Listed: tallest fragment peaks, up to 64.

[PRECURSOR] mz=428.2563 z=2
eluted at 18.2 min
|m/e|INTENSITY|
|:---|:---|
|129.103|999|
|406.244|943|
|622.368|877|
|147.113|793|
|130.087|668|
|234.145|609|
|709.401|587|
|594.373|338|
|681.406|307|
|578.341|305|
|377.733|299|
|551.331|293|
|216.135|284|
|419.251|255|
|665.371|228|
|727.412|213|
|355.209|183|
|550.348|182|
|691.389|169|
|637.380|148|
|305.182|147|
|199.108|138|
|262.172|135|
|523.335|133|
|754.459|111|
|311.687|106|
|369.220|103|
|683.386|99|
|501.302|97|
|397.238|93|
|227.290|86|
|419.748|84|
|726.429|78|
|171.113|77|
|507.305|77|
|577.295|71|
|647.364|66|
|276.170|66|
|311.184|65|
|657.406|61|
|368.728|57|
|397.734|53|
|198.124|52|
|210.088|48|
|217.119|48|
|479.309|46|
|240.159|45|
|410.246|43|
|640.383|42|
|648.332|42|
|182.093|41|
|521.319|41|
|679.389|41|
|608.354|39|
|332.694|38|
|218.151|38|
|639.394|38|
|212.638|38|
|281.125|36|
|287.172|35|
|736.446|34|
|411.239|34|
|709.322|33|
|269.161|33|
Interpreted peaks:
mz,ion
147.113,y(1) +K
234.145,y(2) +S
305.182,y(3) +A
501.302,y(5) +PV
657.406,y(6) +R
754.459,y(7) +P
377.733,y(7)++
199.108,b(2) +TP
355.209,b(3) +R
551.331,b(5) +PV
276.170,b(5)++
622.368,b(6) +A
311.687,b(6)++
709.401,b(7) +S
129.103,y(1)-H2O
130.087,y(1)-NH3
216.135,y(2)-H2O
217.119,y(2)-NH3
287.172,y(3)-H2O
639.394,y(6)-H2O
640.383,y(6)-NH3
736.446,y(7)-H2O
368.728,y(7)-H2O++
369.220,y(7)-NH3++
691.389,b(7)-H2O
171.113,a(2)
523.335,a(5)
594.373,a(6)
681.406,a(7)
419.251,p-H2O++
419.748,p-NH3++
521.319,int PRPVA
608.354,int PRPVAS
Proposed peptides:
#1 TPRPVASK: secure, 99%
Modifications: none
Chemical formula: C37H66N12O11
Calculated mass: 854.4974 Da
Precursor error: +0.8 ppm
Share of listed intensity explained: 70%
Bonds covered: 6 of 7
Precursor neutral mass: 854.498 Da
Residues whose order the peaks leave open: P4-V5

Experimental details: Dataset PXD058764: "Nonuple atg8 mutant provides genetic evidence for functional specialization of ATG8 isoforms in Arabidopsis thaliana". The sample under study is from Arabidopsis thaliana. Sample details: strain: Col-0; material: seedlings, 7-day-old; extract: streptavidin pull-down of biotinylated proteins, on-bead trypsin digest. Digestion protease: trypsin. The fragmentation method was HCD, and the measurements were made on Orbitrap Exploris 480.